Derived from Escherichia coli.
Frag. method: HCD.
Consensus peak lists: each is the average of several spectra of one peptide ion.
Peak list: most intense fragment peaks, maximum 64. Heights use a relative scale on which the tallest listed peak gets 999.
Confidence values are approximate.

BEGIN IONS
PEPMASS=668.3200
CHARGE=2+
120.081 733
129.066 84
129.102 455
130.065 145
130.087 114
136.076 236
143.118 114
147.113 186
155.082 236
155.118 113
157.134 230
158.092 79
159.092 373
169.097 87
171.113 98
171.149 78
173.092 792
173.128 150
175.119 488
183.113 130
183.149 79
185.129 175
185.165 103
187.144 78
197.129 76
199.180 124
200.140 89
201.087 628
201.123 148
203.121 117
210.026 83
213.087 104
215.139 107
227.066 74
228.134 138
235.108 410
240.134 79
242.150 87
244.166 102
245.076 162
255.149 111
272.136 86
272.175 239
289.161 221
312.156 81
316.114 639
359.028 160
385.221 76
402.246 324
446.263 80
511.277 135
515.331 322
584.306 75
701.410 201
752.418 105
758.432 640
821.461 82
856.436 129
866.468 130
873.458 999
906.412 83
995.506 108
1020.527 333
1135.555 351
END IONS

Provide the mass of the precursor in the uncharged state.
Applying (m/z − 1.00728) × 2 yields 1334.625 Da.

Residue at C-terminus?
Arginine (R).

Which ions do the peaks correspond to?
120.081 [imm. F], 158.092 [y1-NH3], 159.092 [imm. W], 173.092 [a2], 175.119 [y1], 200.140 [LN-CO internal], 201.087 [b2], 227.066 [ED-H2O internal], 228.134 [LN internal], 245.076 [ED internal], 272.136 [y2-NH3], 289.161 [y2], 316.114 [b3], 385.221 [y3-NH3], 402.246 [y3], 515.331 [y4], 701.410 [y5], 758.432 [y6], 856.436 [y7-NH3], 873.458 [y7], 1020.527 [y8], 1135.555 [y9]

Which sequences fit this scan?
1) AEDFN[Deamidated]GWLLNR [0.99]

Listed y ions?
y1, y2, y3, y4, y5, y6, y7, y8 and y9.